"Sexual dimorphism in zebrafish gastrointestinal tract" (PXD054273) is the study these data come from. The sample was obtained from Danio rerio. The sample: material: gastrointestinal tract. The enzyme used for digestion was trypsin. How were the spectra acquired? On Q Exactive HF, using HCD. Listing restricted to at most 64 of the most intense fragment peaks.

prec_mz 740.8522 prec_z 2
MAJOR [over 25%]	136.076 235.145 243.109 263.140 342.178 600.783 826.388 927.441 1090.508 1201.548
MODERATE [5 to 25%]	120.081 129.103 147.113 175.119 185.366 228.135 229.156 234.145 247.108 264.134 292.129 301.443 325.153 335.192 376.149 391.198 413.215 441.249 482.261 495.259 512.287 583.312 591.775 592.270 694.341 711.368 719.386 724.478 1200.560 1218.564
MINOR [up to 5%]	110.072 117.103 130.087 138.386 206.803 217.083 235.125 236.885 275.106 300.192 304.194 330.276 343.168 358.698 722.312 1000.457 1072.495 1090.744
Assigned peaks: 120.081 -> immonium F | 129.103 -> y1-H2O | 130.087 -> y1-NH3 | 136.076 -> immonium Y | 147.113 -> y1 | 217.083 -> int(TD) | 228.135 -> int(VQ) | 234.145 -> y2 | 235.145 -> a2 | 263.140 -> b2 | 264.134 -> int(QY-CO) | 292.129 -> int(QY) | 335.192 -> y3 | 391.198 -> b3 | 482.261 -> y4 | 583.312 -> y5 | 600.783 -> y10-H2O(2+) | 694.341 -> y6-NH3 | 711.368 -> y6 | 826.388 -> y7 | 927.441 -> y8 | 1072.495 -> y9-H2O | 1090.508 -> y9 | 1200.560 -> y10-H2O | 1201.548 -> y10-NH3 | 1218.564 -> y10
Peptide call: YVQYTDQTFTSK
Posterior probability: 99%
Theoretical neutral mass: 1479.6882 Da | Intensity explained: 73% | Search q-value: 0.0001 | From protein: ferroxidase (hephl1a, X1WD76) | Residues whose order the peaks leave open: Y1-V2